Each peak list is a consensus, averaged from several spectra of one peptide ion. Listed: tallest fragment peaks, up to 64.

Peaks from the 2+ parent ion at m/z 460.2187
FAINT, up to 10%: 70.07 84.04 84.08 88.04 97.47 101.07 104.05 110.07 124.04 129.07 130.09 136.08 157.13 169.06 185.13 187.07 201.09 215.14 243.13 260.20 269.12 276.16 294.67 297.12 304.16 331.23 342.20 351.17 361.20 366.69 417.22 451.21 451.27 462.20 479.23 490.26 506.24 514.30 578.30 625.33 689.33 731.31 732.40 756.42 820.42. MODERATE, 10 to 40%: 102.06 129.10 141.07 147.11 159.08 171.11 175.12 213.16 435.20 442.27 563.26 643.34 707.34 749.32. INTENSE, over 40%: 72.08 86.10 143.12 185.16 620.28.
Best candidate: GLEGGAMER (99%)
Mods: none; Molecular formula: C36H62N12O14S
What each peak is:
ion	m/z
y1	175.12
y2	304.16
y3	435.20
y4	506.24
y5	563.26
y6	620.28
y7	749.32
b2	171.11
y7-H2O	731.31
a2	143.12
precursor-H2O++	451.21
internal GA-CO	101.07
internal GA	129.07
internal EG-CO	159.08
internal EG-H2O	169.06
internal EG	187.07
internal LE-CO	215.14
internal LE	243.13
E-H2O immonium	84.04
L/I immonium	86.10
E immonium	102.06
M immonium	104.05

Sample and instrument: The sample was taken from Escherichia coli. Fragmented by HCD.